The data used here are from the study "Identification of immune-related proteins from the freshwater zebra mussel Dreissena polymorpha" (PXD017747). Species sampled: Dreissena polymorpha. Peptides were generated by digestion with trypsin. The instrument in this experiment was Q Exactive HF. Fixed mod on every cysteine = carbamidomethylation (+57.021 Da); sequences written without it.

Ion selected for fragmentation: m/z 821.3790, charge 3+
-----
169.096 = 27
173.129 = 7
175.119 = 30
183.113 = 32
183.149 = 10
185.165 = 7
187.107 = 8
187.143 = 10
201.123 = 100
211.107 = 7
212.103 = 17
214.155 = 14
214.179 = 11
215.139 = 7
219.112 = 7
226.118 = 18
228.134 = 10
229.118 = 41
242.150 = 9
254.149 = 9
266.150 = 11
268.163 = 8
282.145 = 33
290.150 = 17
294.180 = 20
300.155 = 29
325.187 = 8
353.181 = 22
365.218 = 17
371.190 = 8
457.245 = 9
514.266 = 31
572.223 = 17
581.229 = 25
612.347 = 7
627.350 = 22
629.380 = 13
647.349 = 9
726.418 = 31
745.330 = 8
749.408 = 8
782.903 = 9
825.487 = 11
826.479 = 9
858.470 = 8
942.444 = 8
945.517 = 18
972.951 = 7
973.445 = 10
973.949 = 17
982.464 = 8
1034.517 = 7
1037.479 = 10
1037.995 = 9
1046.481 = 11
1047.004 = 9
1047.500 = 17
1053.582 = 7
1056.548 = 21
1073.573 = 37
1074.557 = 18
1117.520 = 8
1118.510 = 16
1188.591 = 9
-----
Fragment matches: 175.119 is y_1; 201.123 is a_2; 211.107 is b_2-H2O; 219.112 is int. AF; 228.134 is int. NL; 229.118 is b_2; 242.150 is int. VAA; 282.145 is b_3-H2O; 290.150 is int. AAF; 300.155 is b_3; 353.181 is b_4-H2O; 371.190 is b_4; 457.245 is int. TQNL; 612.347 is y_5-NH3; 629.380 is y_5; 858.470 is y_7; 945.517 is y_8; 972.951 is y_17^2+; 973.445 is y_17^2+ M+1; 973.949 is y_17^2+ M+2; 1037.479 is y_18-H2O^2+; 1046.481 is y_18^2+; 1056.548 is y_9-NH3; 1073.573 is y_9; 1117.520 is y_20^2+; 1188.591 is y_10
Call: EVAAFAQFGSDLDQSTQNLLNR, carrying a calcium ion in place of two protons (+37.947 Da) at an undetermined site
Assignment confidence: possible